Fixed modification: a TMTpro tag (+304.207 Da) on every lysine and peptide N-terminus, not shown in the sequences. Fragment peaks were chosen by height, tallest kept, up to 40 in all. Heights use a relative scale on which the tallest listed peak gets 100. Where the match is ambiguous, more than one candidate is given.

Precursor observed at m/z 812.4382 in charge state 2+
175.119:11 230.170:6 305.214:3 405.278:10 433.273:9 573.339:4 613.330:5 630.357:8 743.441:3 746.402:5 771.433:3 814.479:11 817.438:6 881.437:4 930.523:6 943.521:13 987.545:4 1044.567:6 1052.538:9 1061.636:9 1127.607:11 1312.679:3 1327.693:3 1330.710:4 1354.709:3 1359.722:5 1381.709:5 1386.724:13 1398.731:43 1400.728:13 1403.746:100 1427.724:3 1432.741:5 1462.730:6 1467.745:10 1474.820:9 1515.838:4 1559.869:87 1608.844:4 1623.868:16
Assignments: 175.12 is y1 +R, 573.34 is y5, 630.36 is y6 +G, 743.44 is y7 +I, 814.48 is y8 +A, 943.52 is y9 +E, 1044.57 is y10 +T, 433.27 is b1 +Q, 881.44 is b5, 613.33 is y6-NH3, 1127.61 is y11-CH4SO, 746.40 is b4-CH4SO, 817.44 is b5-CH4SO, 930.52 is b6-CH4SO, 987.55 is b7-CH4SO, 1432.74 is b11-NH3, 405.28 is a1, 1623.87 is parent, 305.21 is whole tag
Best hit: QM(ox)TEAIGPSTIR - 99%
PTMs: oxidation on M2 | Theoretical neutral mass: 1622.8622 Da | Explained intensity: 29% | Backbone bonds with an ion: 8 of 11 | Neutral mass: 1622.862 Da | Stretches of unproven order: P8-I11

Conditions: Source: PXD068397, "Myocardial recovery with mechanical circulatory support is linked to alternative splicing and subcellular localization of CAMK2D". organism=Homo sapiens. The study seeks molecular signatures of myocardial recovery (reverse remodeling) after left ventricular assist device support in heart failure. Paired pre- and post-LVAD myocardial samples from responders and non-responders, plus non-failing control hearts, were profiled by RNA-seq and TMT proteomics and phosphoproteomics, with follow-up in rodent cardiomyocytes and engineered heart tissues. The sample was digested using trypsin. Acquired on Q Exactive HF-X. Processing: isotope clusters collapsed and converted to charge 1; other peaks left as measured.